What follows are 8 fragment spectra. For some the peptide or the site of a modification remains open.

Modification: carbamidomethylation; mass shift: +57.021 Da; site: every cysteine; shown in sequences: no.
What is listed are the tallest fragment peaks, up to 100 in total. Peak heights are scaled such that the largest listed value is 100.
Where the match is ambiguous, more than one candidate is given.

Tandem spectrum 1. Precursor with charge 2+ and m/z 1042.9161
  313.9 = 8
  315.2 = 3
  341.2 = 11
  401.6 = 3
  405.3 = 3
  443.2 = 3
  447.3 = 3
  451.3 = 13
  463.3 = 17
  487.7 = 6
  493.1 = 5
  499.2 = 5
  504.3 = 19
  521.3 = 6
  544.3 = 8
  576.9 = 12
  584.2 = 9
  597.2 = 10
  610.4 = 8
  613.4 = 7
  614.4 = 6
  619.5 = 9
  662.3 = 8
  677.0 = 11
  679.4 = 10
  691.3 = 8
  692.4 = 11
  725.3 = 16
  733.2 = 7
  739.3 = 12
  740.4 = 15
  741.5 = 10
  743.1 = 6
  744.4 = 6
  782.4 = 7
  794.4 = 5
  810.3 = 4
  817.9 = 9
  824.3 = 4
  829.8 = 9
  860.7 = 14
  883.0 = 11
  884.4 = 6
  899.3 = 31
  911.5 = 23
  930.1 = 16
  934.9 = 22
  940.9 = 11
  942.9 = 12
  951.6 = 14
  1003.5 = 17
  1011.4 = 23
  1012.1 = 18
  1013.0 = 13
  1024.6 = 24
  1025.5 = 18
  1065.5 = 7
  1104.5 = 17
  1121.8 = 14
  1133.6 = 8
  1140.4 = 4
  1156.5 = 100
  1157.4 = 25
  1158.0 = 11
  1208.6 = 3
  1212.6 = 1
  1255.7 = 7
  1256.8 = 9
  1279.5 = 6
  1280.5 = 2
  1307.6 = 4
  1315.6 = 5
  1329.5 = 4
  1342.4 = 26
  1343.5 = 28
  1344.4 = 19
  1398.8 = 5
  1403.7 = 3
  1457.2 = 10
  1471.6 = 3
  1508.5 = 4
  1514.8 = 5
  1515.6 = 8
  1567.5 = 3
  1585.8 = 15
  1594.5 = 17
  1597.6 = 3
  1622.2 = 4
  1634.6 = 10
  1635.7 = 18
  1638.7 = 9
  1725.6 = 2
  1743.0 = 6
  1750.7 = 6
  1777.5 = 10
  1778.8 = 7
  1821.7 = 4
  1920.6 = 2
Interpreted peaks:
ion	m/z
y9	1156.5
y7	899.3
y11	1342.4
y9 13C	1157.4
y4	463.3
b6-18	725.3
b4	451.3
y6	739.3
y13	1634.6
y13(2+)	817.9
y10-18(2+)	619.5
y10	1255.7
b6	743.1
a15	1750.7
b11-17	1329.5
y12	1471.6
b16-18	1920.6
Assignment: TYADYESVNE(+14.02)CM(+15.99)EGVCK
Confidence: 90%
Not ruled out: none found
Modified residues: methylation on E10 and oxidation on M12; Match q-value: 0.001

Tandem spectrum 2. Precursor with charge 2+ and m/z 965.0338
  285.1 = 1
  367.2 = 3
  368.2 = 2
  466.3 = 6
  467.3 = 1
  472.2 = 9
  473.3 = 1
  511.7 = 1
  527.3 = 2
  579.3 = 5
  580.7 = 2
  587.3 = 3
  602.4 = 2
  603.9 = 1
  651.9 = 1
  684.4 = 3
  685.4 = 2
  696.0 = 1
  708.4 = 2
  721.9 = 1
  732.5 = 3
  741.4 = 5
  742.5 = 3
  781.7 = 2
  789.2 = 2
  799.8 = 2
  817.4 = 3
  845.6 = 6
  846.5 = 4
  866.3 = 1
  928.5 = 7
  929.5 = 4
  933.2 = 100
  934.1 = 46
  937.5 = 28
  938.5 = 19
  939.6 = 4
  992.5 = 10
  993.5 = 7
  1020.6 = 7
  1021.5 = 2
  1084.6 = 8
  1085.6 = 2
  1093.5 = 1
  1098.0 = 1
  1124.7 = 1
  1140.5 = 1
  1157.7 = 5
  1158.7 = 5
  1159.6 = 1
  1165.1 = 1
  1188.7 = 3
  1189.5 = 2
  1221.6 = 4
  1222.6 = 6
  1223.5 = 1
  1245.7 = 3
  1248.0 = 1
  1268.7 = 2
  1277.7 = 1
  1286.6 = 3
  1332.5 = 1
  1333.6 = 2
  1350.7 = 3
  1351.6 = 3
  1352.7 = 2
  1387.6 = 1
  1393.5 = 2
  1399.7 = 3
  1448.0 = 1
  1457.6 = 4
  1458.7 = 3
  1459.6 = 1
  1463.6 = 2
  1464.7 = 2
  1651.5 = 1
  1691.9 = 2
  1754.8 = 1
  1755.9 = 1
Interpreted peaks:
ion	m/z
y9	937.5
y9 13C	938.5
b8	992.5
y4	472.2
y10	1084.6
b8 13C	993.5
b7	845.6
b4	466.3
y7	741.4
b5	579.3
b13	1457.6
b7 13C	846.5
y11	1221.6
y12	1350.7
y12 13C	1351.6
b3	367.2
b13 13C	1458.7
y5	587.3
y13(2+)	732.5
b10	1188.7
b11	1245.7
y6	684.4
a7	817.4
y7 13C	742.5
y13	1463.6
y10 13C	1085.6
y12-17	1333.6
b6	708.4
y13 13C	1464.7
b10 13C	1189.5
y6 13C	685.4
y4 13C	473.3
b4 13C	467.3
Assignment: (+26.02)-LQVVLEHM(+15.99)PVGPDAILR
Confidence: 85%
Not ruled out: none found
Modified residues: an acetaldehyde adduct on the N-terminus and oxidation on M8; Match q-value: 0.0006

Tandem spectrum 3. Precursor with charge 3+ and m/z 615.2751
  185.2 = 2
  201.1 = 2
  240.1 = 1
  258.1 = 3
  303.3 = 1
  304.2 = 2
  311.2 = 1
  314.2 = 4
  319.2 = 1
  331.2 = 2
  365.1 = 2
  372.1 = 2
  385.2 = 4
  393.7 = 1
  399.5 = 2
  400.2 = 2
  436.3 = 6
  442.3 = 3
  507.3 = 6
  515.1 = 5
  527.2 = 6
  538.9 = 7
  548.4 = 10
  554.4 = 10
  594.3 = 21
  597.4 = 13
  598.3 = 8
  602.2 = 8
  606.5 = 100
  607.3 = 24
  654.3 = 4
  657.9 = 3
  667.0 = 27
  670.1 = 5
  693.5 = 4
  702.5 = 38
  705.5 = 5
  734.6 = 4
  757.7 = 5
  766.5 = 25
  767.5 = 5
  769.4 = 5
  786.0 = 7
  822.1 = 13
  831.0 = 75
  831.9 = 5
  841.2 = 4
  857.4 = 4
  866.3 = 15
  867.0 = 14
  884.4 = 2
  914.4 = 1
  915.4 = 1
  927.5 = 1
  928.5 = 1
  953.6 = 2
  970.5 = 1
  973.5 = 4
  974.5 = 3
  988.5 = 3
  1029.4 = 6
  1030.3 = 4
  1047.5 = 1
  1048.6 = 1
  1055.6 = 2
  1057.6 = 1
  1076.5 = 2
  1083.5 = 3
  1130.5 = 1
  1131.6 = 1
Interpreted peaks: -
Assignment: unidentified

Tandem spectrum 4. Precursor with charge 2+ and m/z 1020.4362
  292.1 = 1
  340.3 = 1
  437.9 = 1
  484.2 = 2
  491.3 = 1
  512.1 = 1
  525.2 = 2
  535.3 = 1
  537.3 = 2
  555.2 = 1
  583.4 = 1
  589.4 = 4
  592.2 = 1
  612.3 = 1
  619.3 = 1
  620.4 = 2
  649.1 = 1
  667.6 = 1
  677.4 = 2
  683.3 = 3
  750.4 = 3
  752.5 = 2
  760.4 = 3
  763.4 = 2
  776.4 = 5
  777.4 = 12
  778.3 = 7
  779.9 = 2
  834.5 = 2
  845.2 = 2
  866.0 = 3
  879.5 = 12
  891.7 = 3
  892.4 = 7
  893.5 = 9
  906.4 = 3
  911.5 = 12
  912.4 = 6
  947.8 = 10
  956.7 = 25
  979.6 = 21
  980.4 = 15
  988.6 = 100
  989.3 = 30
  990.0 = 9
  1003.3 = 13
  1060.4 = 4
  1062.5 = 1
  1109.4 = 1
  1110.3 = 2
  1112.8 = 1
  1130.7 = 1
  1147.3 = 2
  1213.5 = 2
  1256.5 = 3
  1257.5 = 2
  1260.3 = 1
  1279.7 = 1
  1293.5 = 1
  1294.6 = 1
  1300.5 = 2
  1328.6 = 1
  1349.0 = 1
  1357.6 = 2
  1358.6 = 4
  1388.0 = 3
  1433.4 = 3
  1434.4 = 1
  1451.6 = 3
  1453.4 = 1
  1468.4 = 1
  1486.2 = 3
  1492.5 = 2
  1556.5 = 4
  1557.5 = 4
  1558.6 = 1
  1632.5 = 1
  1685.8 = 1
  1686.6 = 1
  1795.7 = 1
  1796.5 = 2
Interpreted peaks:
ion	m/z
b17(2+)	947.8
y5	589.4
b9	1060.4
y8-17	906.4
b7-18	750.4
b13-18	1433.4
b13	1451.6
y7	763.4
b13-18 13C	1434.4
Assignment: AMHQAQTM(+31.99)EGCSSPM(+15.99)VVK
Confidence: 35%
Not ruled out: none found

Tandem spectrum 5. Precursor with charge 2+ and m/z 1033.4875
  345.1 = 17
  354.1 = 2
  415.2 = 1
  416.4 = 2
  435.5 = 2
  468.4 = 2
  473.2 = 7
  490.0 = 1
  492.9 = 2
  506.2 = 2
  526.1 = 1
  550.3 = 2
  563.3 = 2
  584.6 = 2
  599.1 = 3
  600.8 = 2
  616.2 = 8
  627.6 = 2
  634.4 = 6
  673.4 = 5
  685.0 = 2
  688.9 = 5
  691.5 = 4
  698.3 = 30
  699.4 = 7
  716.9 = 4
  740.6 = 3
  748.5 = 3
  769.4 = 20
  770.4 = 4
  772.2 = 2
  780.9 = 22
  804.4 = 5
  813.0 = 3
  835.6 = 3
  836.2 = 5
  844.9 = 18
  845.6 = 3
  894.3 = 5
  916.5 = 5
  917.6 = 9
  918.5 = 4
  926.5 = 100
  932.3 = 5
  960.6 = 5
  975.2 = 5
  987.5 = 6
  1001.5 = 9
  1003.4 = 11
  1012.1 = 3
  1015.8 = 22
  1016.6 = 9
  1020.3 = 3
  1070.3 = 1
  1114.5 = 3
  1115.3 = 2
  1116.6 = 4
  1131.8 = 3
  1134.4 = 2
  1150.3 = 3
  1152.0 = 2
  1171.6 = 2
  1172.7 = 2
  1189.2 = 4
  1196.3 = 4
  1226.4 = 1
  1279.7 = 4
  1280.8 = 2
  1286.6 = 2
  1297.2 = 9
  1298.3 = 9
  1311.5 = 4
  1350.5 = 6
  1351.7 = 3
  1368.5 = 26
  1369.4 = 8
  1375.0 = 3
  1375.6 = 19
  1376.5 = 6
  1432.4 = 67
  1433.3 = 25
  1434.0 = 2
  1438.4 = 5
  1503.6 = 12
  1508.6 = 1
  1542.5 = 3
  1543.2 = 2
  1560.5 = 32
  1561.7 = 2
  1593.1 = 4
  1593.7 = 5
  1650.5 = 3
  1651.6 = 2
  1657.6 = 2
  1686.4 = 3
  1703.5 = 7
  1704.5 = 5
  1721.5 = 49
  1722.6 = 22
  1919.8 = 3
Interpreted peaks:
ion	m/z
y18(2+)	926.5
y14	1432.4
b17	1721.5
y16	1560.5
y7	698.3
b13	1368.5
y14 13C	1433.3
b17 13C	1722.6
y16(2+)	780.9
y8	769.4
y13	1375.6
y17(2+)	844.9
y3	345.1
y15	1503.6
y18-18(2+)	917.6
b12	1297.2
b6-18	616.2
b13 13C	1369.4
y7 13C	699.4
y5	473.2
b13-18	1350.5
y10	987.5
y13 13C	1376.5
b15	1593.7
y9	916.5
b7-18	673.4
y14(2+)	716.9
b13-18 13C	1351.7
b11	1150.3
y16-18	1542.5
b16	1650.5
b19	1919.8
y16 13C	1561.7
b16 13C	1651.6
b4	506.2
Assignment: TIYQGAGPM(+31.99)QAM(+15.99)APQGAPTK
Confidence: 90%
Not ruled out: none found
Modified residues: dioxidation on M9 and oxidation on M12; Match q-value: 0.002

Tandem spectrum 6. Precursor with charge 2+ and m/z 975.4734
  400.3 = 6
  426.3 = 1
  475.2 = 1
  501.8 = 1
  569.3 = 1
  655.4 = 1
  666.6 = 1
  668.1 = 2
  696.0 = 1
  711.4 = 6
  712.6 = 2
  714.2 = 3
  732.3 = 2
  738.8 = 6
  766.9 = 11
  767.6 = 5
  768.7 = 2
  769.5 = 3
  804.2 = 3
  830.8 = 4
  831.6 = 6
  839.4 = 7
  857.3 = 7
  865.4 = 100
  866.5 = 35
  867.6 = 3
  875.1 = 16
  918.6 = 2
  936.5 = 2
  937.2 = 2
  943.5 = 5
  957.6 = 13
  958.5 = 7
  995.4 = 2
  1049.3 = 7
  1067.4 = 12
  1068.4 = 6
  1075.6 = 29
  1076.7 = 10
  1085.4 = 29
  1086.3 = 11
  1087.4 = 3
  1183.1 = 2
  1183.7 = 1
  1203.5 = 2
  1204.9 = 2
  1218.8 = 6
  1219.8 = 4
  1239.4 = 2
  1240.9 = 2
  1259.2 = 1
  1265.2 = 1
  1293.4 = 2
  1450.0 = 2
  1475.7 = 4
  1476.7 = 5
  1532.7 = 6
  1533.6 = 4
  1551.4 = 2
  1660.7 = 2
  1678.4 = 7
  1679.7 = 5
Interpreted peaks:
ion	m/z
y8	865.4
y8 13C	866.5
b10	1085.4
y10	1075.6
b10-18	1067.4
b10 13C	1086.3
y14(2+)	766.9
y10 13C	1076.7
b8-18	857.3
y3	400.3
y6	711.4
y11	1218.8
y15(2+)	830.8
y13	1475.7
y11 13C	1219.8
b7-18	714.2
b7	732.3
Assignment: DSSQGPCE(+14.02)PLPGPLTQPR
Confidence: 90%
Not ruled out: none found
Modified residues: methylation on E8; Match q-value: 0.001

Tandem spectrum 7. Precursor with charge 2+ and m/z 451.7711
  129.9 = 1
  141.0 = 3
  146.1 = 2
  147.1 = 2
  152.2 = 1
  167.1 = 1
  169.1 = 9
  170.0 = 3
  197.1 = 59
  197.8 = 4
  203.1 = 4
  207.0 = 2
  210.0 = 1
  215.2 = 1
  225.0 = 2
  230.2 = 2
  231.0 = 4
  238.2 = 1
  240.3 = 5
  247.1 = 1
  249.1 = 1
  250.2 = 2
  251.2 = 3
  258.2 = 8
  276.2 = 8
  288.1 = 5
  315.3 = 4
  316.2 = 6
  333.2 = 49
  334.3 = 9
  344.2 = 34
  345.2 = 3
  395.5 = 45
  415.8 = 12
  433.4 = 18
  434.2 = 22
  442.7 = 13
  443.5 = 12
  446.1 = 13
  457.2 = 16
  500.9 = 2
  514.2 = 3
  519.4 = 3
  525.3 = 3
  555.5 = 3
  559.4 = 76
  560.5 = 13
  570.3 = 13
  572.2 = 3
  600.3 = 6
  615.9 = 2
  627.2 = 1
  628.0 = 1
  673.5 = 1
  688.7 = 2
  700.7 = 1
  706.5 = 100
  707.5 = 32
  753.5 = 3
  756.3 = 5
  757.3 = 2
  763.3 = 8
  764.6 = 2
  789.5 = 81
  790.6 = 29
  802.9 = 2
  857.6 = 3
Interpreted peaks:
ion	m/z
y6	706.5
y5	559.4
b2	197.1
y3	333.2
b3	344.2
y6 13C	707.5
b4	457.2
prec-18(2+)	442.7
b5	570.3
y4	446.1
y5 13C	560.5
a2	169.1
y7	763.3
y2-18	258.2
y2	276.2
b7	756.3
y3-18	315.3
b7 13C	757.3
Assignment: (+26.02)-LGFLLGEK
Confidence: 85%
Not ruled out: none found
Modified residues: an acetaldehyde adduct on the N-terminus; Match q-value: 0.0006

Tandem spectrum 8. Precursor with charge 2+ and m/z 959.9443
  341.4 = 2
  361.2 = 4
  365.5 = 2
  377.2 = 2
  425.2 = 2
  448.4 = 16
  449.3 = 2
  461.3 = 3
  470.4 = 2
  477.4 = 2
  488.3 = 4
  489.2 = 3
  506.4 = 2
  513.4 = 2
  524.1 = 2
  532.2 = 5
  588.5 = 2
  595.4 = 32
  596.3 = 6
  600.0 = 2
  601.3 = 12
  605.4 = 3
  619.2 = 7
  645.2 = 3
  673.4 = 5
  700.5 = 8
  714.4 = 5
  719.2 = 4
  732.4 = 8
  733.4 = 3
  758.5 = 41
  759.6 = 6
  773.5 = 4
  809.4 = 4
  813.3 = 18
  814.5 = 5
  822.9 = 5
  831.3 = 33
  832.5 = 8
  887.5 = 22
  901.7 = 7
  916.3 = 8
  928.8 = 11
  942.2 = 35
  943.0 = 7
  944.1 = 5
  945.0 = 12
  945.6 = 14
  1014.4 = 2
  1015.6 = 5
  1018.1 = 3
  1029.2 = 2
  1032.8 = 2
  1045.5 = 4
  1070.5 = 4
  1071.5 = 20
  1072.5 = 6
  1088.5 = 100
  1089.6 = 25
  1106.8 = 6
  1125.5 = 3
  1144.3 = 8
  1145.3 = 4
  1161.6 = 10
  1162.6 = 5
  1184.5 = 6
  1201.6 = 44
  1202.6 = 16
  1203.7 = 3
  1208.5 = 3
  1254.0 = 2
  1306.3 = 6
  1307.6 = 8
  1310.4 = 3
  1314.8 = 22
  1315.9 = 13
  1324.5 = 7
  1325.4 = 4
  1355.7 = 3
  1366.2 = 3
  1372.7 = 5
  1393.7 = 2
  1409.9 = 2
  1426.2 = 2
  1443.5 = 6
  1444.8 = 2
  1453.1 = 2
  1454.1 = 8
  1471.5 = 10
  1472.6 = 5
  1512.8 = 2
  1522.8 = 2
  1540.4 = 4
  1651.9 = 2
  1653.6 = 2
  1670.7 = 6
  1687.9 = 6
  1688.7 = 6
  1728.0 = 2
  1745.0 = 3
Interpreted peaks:
ion	m/z
y9	1088.5
y10	1201.6
y6	758.5
b7 or y13(2+)	831.3
y5	595.4
y9 13C	1089.6
y7	887.5
y11	1314.8
y9-17	1071.5
b7-18	813.3
y10 13C	1202.6
y4	448.4
b8	945.6
y11 13C	1315.9
y10(2+)	601.3
b12	1471.5
b10	1161.6
b11-17	1307.6
b6-18	700.5
b14	1687.9
y6 13C	759.6
b14-17	1670.7
y5 13C	596.3
y10-17	1184.5
b14 13C	1688.7
y9-17 13C	1072.5
b12 13C	1472.6
b7-18 13C	814.5
b10 13C	1162.6
b9-17	1015.6
y9-18	1070.5
y3	361.2
b15	1745.0
b5	605.4
b9	1032.8
y4 13C	449.3
Assignment: VSAW(+31.99)ELINSEYFSEGR
Confidence: 85%
Not ruled out: none found
Modified residues: dioxidation on W4; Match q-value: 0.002

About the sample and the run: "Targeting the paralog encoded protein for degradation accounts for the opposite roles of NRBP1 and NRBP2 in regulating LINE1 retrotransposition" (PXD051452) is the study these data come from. Sample source (organism): Homo sapiens. Peptides were generated by digestion with trypsin. Low-resolution MS/MS; allow 0.5 m/z on fragment masses.